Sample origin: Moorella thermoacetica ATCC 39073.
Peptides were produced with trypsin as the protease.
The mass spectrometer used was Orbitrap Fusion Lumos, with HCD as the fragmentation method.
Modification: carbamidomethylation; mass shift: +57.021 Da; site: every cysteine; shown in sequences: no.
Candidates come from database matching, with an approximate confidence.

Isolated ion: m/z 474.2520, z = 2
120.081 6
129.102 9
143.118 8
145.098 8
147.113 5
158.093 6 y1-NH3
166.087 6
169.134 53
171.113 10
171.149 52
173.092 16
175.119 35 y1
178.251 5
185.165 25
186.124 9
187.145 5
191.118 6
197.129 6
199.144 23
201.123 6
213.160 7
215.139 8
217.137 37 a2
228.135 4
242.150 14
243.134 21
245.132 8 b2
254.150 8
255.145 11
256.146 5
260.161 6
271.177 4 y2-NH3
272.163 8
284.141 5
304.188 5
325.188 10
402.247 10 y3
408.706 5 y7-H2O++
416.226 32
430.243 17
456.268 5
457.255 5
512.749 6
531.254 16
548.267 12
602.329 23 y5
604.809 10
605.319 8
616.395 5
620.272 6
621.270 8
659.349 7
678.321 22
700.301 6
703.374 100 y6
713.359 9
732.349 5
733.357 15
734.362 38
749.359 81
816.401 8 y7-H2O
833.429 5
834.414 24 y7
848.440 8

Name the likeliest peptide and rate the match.
LMTAENIR [high]

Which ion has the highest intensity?
The signal at m/z 703.374 corresponds to y6, namely the last 6 residues (TAENIR), charge 1+.